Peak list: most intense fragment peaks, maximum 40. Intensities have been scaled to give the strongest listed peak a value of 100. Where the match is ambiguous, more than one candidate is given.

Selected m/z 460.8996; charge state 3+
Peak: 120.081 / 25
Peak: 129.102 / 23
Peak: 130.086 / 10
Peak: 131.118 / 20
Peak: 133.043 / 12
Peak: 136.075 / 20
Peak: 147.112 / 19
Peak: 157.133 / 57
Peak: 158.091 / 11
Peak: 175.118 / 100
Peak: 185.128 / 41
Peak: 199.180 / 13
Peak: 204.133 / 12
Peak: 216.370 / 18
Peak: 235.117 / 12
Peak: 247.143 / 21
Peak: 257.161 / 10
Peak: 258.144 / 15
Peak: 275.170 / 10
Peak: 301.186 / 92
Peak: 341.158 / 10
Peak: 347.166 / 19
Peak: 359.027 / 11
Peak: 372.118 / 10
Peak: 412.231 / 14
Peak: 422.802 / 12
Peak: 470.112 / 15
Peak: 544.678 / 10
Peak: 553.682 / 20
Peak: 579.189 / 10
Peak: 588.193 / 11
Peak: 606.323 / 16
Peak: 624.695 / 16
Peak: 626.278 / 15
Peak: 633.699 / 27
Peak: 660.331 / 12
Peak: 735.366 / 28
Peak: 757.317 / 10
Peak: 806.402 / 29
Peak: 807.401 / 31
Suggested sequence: unassigned
Observed mass: 1379.677 Da

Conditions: Origin (species): Mus musculus. The study compares the proteome of small extracellular vesicles isolated from orthotopic prostate tumours in nude mice with those from normal prostate tissue, to find metabolic changes linked to prostate cancer. Tumours came from implanted luciferase-labelled prostate cancer cells, and tissues were harvested after four weeks. The digesting enzyme was trypsin. The instrument was Q Exactive HF, and the fragmentation method was HCD.